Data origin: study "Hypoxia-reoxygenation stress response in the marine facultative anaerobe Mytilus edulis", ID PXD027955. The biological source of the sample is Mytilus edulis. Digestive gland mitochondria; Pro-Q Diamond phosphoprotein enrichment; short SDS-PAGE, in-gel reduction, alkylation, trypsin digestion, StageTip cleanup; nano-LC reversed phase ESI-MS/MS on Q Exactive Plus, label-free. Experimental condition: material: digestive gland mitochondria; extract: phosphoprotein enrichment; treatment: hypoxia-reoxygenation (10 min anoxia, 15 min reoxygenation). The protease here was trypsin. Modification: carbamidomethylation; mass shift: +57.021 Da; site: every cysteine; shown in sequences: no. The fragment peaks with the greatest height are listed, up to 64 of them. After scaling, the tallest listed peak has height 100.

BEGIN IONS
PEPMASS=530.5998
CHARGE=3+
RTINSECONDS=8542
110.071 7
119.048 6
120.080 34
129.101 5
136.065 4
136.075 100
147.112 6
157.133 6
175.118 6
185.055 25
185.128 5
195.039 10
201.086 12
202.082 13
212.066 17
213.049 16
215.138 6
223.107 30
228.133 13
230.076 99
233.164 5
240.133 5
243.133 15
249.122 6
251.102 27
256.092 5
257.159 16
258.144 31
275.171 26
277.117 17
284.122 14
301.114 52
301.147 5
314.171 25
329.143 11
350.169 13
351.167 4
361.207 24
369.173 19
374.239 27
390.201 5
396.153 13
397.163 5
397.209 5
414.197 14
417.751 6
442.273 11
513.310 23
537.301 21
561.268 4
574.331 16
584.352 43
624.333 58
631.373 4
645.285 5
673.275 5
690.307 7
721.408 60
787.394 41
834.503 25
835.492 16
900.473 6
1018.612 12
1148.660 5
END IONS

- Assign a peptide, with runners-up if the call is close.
  DNALFELYSYVQK
Reliability: 0.99

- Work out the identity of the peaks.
  120.080 [imm F], 129.101 [y1-H2O], 136.075 [imm Y], 147.112 [y1], 157.133 [internal-AL-CO], 185.128 [internal-AL], 202.082 [a2], 212.066 [b2-H2O], 213.049 [b2-NH3], 215.138 [internal-EL-CO], 223.107 [internal-YS-CO], 228.133 [internal-VQ], 230.076 [b2], 243.133 [internal-EL], 249.122 [internal-FE-CO], 251.102 [internal-YS], 257.159 [y2-H2O], 258.144 [y2-NH3], 275.171 [y2], 277.117 [internal-FE], 301.114 [b3], 350.169 [internal-SYV], 374.239 [y3], 390.201 [internal-LFE], 414.197 [b4], 537.301 [y4], 561.268 [b5], 624.333 [y5], 673.275 [b6-NH3], 690.307 [b6], 787.394 [y6], 900.473 [y7]
Likely interfering peptide: DNVIEAIIHAAGPIR/3 at m/z 530.30, with 175.118 [y1], 329.143 [b3], 442.273 [y4], 513.310 [y5], 584.352 [y6], 721.408 [y7], 1018.612 [y10]